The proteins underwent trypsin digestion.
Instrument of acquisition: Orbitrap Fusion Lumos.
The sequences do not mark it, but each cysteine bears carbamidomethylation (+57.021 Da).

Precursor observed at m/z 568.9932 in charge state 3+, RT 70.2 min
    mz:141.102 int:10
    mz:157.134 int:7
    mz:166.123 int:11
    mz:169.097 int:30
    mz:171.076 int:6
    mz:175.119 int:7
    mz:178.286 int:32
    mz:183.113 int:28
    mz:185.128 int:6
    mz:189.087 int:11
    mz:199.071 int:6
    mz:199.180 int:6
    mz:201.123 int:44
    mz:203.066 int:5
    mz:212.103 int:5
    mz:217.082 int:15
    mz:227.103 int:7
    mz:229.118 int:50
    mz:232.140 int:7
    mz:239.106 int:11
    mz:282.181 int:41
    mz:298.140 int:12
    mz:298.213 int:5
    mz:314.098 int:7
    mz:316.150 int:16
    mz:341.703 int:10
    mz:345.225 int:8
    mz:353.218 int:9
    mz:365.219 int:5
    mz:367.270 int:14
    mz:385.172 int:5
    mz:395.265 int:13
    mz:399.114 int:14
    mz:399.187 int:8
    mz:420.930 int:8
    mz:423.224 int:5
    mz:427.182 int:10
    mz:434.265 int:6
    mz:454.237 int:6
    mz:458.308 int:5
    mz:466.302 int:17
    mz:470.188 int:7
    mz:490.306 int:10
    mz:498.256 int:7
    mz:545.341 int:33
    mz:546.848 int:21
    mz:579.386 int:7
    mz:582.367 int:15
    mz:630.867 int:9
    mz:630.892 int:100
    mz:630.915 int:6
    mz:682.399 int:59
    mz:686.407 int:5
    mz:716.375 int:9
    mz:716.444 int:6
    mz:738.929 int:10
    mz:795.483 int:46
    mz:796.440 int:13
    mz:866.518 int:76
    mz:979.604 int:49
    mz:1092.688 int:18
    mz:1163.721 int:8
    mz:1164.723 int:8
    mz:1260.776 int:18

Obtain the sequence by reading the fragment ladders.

Since the precursor at m/z 568.9932 has charge 3+, its neutral mass is 1703.958 Da.

y series | from C-terminus | start H2O + H+ (19.018):
y1 175.119: +156.101 = R
y2 232.140: +57.021 = G
y3 345.225: +113.085 = L/I
y4 458.308: +113.083 = L/I
y5 545.341: +87.033 = S
y6 682.399: +137.058 = H
y7 795.483: +113.084 = L/I
y8 866.518: +71.035 = A
y9 979.604: +113.086 = L/I
y10 1092.688: +113.084 = L/I
y11 1163.721: +71.033 = A
y12 1260.776: +97.055 = P
Taking the last y ion from MH+ leaves 444.19 = a gap (residues unknown)

Stepping through the b ions from the N-terminus, beginning from a proton (1.007):
b2 229.118: +228.111 = perhaps D + L/I, or E + V, or M + P (order unknown)
b3 316.150: +87.032 = S

The complement of y 1260.776 lies 129.05 from b 316.150: E

From these steps alone: [gap 228.111]SEPALLALHSLLGR. L = Leu or Ile.

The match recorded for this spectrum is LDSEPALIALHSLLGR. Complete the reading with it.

- LD: calculated 228.111, observed 228.111
Total: 1703.957 Da calculated, 1703.958 Da from the precursor.

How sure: 99%
Peaks accounted for:
- 630.89: y12^2
- 866.52: y8
- 682.40: y6
- 229.12: b2
- 979.60: y9
- 795.48: y7
- 201.12: a2
- 282.18: int. PAL
- 545.34: y5
- 169.10: int. PA
- 546.85: y10^2
- 1092.69: y10
- 1260.78: y12
- 466.30: int. PALIA
- 316.15: b3
- 582.37: y11^2
- 217.08: int. SE
- 395.27: int. PALI
- 796.44: y15^2
- 298.14: b3-H2O
- 189.09: int. SE-CO
- 490.31: y9^2
- 738.93: y14^2
- 141.10: int. PA-CO
- 341.70: y6^2
- 427.18: b4-H2O
- 1164.72: y11 iso1
- 1163.72: y11
- 345.23: y3
- 157.13: int. AL-CO
- 232.14: y2
- 579.39: int. PALIAL
- 175.12: y1
- 227.10: int. EP
- 199.07: int. SE-H2O
- 185.13: int. AL
- 385.17: int. SEPA
- 298.21: int. ALI
- 203.07: int. DS
- 686.41: y13-H2O^2
- 458.31: y4